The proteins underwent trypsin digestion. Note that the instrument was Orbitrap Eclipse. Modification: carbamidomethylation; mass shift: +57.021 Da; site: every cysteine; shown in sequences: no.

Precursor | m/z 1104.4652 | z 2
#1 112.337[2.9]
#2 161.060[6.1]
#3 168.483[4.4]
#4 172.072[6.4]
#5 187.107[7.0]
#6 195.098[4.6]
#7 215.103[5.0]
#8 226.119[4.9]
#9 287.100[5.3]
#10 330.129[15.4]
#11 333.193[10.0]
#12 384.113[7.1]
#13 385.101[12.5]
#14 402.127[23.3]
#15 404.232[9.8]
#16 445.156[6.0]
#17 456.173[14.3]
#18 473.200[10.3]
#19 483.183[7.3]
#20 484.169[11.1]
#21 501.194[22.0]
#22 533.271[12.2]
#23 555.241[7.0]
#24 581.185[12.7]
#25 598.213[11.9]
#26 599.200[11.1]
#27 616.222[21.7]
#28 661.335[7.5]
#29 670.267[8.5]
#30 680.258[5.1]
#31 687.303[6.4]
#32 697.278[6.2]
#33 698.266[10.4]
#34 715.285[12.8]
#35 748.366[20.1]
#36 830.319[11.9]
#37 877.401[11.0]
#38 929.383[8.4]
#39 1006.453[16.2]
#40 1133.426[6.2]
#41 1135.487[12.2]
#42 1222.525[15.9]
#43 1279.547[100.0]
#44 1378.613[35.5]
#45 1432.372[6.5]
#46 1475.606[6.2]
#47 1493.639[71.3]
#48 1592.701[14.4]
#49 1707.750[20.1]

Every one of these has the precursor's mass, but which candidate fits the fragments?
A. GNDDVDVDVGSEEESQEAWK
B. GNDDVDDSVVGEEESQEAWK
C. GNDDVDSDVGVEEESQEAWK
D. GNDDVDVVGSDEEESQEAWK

Best fit: A
Matched ions (b and y): 22 for A, 15 for B, 15 for C and 17 for D.

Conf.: high
Fragment annotation: 333.193 = y2, 404.232 = y3, 533.271 = y4, 661.335 = y5, 748.366 = y6, 877.401 = y7, 1006.453 = y8, 1135.487 = y9, 1222.525 = y10, 1279.547 = y11, 1378.613 = y12, 1493.639 = y13, 1592.701 = y14, 1707.750 = y15, 172.072 = b2, 287.100 = b3, 402.127 = b4, 501.194 = b5, 616.222 = b6, 715.285 = b7, 830.319 = b8, 929.383 = b9, 384.113 = b4-H2O, 385.101 = b4-NH3, 483.183 = b5-H2O, 484.169 = b5-NH3, 598.213 = b6-H2O, 599.200 = b6-NH3, 697.278 = b7-H2O, 698.266 = b7-NH3, 473.200 = a5, 187.107 = int. DV-CO, 215.103 = int. DV, 330.129 = int. DDV, 445.156 = int. DDVD